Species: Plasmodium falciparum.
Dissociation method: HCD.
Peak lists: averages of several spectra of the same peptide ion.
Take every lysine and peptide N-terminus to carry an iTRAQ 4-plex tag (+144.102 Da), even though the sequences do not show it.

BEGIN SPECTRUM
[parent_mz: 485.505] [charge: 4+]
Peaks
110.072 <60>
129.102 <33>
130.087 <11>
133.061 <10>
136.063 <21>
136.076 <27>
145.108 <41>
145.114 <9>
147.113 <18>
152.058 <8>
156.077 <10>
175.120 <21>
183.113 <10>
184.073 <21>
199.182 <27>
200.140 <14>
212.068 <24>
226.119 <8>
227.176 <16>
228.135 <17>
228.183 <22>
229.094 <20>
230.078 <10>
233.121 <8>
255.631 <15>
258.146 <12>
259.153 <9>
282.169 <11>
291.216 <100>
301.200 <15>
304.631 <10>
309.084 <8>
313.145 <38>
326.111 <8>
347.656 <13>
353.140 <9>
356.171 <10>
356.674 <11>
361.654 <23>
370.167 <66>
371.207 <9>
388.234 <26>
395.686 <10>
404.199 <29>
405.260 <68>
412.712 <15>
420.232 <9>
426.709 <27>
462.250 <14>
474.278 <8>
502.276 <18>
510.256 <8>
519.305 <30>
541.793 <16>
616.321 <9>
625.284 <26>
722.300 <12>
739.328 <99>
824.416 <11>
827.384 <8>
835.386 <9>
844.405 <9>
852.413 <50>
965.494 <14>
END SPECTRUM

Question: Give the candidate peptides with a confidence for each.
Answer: HNNDNIIINNNNNK
Est. probability: 0.99

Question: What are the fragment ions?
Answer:
291.216,y1 +K
405.260,y2 +N
519.305,y3 +N
282.169,b1 +H
510.256,b3 +NN
255.631,b3 2+
625.284,b4 +D
313.145,b4 2+
739.328,b5 +N
370.167,b5 2+
852.413,b6 +I
426.709,b6 2+
965.494,b7 +I
388.234,y2-NH3
502.276,y3-NH3
616.321,y4-NH3
844.405,y6-NH3
304.631,b4-NH3 2+
722.300,b5-NH3
361.654,b5-NH3 2+
835.386,b6-NH3
824.416,a6
199.182,internal-II-CO
200.140,internal-NI-CO
227.176,internal-II
228.135,internal-NI
229.094,internal-NN
230.078,internal-ND
110.072,immonium H
145.108,cleaved tag